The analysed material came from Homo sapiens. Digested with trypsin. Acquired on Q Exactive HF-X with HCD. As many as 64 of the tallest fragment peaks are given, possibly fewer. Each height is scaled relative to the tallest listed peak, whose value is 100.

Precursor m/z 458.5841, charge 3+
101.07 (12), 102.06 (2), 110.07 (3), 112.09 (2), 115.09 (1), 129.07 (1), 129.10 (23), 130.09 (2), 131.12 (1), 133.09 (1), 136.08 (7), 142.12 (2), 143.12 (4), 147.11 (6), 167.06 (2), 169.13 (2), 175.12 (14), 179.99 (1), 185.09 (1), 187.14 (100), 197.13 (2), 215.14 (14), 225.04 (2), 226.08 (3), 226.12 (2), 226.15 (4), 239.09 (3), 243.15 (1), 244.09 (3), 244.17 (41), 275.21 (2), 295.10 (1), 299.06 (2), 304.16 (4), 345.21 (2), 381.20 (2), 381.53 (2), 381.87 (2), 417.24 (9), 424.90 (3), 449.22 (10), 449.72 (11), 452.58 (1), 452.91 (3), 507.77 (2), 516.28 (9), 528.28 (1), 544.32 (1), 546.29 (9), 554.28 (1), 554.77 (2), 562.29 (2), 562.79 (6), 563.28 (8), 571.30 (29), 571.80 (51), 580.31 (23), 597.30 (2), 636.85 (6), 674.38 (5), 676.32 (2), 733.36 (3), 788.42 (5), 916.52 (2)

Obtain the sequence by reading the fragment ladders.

The precursor at m/z 458.5841 with charge 3+ has a neutral mass of 1372.730 Da.

Starting from water plus a proton (19.018), the y series reads from the C-terminus:
y1 175.12: +156.10 = R
y2 304.16: +129.04 = E
y3 417.24: +113.08 = L/I
y4 546.29: +129.05 = E
y5 674.38: +128.09 = K
y6 788.42: +114.04 = N
y7 916.52: +128.10 = K
Step from the last y ion to MH+: 457.22 = a gap of unknown composition

Partial sequence: [gap 457.22]KNKELER. Leu and Ile weigh the same, so both are written L.

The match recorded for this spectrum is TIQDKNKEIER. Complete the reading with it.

457.22: TIQD, 457.217 by calculation
Total: 1372.731 Da calculated, 1372.730 Da from the precursor.

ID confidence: 99%
Marked peaks:
- imm. Q, 101.07
- imm. E, 102.06
- imm. R-17, 112.09
- y1, 175.12
- a2, 187.14
- b2-18, 197.13
- b2, 215.14
- internal-KN, 243.15
- internal-QD, 244.09
- y2, 304.16
- y3, 417.24
- y10^3, 424.90
- precursor-18^3, 452.58
- precursor-17^3, 452.91
- y8-17^2, 507.77
- y8^2, 516.28
- y4-18, 528.28
- y4, 546.29
- y9-18^2, 571.30
- y9-17^2, 571.80
- y9^2, 580.31
- y10^2, 636.85
- y5, 674.38
- y6, 788.42
- y7, 916.52